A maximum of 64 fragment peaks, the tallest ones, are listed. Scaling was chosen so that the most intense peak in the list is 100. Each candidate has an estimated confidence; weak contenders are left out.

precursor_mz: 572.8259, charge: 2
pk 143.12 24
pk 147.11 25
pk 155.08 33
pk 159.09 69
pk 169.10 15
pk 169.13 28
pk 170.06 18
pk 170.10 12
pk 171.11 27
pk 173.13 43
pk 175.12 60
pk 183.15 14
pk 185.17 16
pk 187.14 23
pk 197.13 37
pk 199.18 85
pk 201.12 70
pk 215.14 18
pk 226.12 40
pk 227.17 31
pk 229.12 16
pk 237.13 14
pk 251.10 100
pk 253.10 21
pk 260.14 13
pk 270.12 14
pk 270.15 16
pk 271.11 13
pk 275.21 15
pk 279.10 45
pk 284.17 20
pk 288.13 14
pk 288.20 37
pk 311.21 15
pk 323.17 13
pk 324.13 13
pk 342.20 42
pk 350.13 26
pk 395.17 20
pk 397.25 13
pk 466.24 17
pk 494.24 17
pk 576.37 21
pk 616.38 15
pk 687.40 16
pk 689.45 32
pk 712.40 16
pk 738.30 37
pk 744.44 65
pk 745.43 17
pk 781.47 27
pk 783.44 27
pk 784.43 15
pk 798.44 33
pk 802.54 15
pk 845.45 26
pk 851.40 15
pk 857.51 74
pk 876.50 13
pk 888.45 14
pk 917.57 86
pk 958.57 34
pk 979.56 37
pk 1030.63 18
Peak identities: [(175.12, "y1"), (288.20, "y2"), (616.38, "y5"), (744.44, "y7"), (857.51, "y8"), (958.57, "y9"), (288.13, "b2"), (270.12, "b2-H2O"), (260.14, "a2"), (159.09, "imm. W")]
ID: WTLGATQVLR, probability 99%
Molecular formula: C52H85N15O14; Calculated mass: 1143.6400 Da; Intensity explained: 21%; Order taken from the database: G4-A5, T6-V8

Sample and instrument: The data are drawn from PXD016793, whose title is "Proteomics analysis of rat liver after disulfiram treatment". Sample species: Rattus norvegicus. Liver homogenized in sodium deoxycholate buffer, reduced/alkylated (TCEP, chloroacetamide), trypsin digested, SDB-RPS StageTip cleanup; nanoLC C18 120 min gradient, Q Exactive HF-X DDA top20 HCD positive mode; MaxQuant LFQ. Sample details: strain: Sprague-Dawley; material: liver; treatment: disulfiram; dose: 100 mg/kg body weight; medium: standard diet; time: 12 weeks. Digested with trypsin. Dissociation method: HCD.